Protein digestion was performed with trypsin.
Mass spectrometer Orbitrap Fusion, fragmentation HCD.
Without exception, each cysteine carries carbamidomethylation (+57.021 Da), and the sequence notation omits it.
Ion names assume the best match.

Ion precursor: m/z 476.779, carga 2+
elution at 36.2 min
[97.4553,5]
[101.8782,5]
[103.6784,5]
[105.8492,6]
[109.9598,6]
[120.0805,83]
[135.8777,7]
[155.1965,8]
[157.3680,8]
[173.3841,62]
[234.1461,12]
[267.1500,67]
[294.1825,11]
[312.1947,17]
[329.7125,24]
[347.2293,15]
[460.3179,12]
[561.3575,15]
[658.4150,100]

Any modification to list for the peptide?
No modification to report.

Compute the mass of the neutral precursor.
Neutral mass = 2 × (m/z − 1.00728) = 951.543 Da.

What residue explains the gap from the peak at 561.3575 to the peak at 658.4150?
Subtraction gives 97.0575, which matches the residue mass of proline (P) (97.0528).

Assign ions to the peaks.
* 234.1461 = y2 +SK
* 347.2293 = y3 +L
* 460.3179 = y4 +L
* 561.3575 = y5 +T
* 658.4150 = y6 +P
* 329.7125 = y6++
* 267.1500 = a2
* 294.1825 = internal PTL-H2O
* 312.1947 = internal PTL
* 120.0805 = immonium F

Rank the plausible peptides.
FFPTLLSK
Conf.: 0.99

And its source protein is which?
Antiseptic resistance protein (qacA4, A0A0D8FQL6), residues 515 to 522.

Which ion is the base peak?
m/z 658.4150 is due to y6, that is, the last 6 residues (PTLLSK), charge 1+.